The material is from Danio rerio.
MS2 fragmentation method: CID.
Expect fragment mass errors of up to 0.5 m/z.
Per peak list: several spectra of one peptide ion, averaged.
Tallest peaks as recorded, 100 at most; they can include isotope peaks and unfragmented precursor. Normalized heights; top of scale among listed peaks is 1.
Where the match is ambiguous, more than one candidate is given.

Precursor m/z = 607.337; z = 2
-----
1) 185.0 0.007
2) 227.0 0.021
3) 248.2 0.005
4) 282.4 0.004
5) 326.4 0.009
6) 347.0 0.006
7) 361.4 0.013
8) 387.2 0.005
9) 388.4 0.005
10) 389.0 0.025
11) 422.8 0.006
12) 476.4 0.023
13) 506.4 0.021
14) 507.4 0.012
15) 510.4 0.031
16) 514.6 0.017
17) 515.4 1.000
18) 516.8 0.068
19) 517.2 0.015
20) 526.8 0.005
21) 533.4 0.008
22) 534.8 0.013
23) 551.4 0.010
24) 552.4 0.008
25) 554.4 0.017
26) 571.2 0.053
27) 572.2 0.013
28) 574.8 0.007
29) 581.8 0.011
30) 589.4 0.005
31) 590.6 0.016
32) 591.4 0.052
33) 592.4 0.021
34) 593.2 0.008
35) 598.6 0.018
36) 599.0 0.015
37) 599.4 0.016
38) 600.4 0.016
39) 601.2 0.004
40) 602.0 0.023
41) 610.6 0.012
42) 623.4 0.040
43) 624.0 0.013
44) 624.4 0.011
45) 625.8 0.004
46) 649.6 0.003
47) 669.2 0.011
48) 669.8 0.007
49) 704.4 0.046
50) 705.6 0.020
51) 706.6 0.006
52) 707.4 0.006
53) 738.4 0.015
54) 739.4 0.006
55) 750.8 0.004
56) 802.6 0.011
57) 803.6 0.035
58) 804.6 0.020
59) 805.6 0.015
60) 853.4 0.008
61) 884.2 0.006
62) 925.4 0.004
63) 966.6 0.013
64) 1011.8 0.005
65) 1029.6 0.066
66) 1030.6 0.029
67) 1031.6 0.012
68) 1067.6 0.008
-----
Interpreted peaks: 476.4 = y4 | 591.4 = y5 | 704.4 = y6 | 803.6 = y7 | 1029.6 = y9 | 515.4 = y9²⁺ | 510.4 = b5 | 623.4 = b6 | 506.4 = y9-H2O²⁺ | 592.4 = y5+i | 705.6 = y6+i | 804.6 = y7+i | 1030.6 = y9+i
Peptide candidates:
1. LAPEVLDDLTK | 0.99
PTMs: none
Molecular formula: C54H92N12O19
Calculated monoisotopic mass: 1212.6602 Da
Intensity explained: 68%